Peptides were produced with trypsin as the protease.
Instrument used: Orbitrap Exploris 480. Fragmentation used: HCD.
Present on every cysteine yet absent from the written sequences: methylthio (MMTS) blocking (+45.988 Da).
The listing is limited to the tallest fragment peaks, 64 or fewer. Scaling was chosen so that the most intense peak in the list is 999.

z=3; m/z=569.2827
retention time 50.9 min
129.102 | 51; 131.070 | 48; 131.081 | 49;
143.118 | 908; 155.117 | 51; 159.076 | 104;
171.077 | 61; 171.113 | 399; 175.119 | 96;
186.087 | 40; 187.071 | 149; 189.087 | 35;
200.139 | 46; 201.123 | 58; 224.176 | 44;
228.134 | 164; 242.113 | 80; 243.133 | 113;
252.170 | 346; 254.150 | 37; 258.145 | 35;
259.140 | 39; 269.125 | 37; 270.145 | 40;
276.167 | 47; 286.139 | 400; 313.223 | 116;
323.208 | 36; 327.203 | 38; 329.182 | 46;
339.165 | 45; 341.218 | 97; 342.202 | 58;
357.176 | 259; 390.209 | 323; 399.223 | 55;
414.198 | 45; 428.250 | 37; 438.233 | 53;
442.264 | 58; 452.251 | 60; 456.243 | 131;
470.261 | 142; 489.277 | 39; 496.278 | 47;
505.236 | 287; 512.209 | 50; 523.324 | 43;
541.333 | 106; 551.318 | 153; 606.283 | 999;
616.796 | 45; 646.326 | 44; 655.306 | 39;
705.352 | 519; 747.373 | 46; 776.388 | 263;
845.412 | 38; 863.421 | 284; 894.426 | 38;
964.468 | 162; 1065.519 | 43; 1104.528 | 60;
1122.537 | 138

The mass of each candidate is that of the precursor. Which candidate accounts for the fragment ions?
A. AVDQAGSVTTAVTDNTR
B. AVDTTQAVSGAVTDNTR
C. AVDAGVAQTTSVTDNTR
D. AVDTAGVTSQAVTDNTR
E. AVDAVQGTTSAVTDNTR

It is E, AVDAVQGTTSAVTDNTR.

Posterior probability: 99%
Marked peaks:
* 131.08 = internal-GT-CO
* 143.12 = a(2)+
* 159.08 = internal-GT
* 171.08 = internal-TS-H2O
* 171.11 = b(2)+
* 175.12 = y(1)+
* 186.09 = internal-QG
* 187.07 = internal-DA
* 189.09 = internal-TS
* 200.14 = internal-VQ-CO
* 201.12 = internal-VT
* 228.13 = internal-VQ
* 258.15 = a(3)+
* 259.14 = y(2)-NH3+
* 276.17 = y(2)+
* 286.14 = b(3)+
* 329.18 = a(4)+
* 339.17 = b(4)-H2O+
* 357.18 = b(4)+
* 390.21 = y(3)+
* 414.20 = internal-DAVQ
* 428.25 = a(5)+
* 438.23 = b(5)-H2O+
* 456.24 = b(5)+
* 505.24 = y(4)+
* 606.28 = y(5)+
* 616.80 = y(12)-H2O++
* 705.35 = y(6)+
* 776.39 = y(7)+
* 845.41 = y(8)-H2O+
* 863.42 = y(8)+
* 964.47 = y(9)+
* 1065.52 = y(10)+
* 1104.53 = y(11)-H2O+
* 1122.54 = y(11)+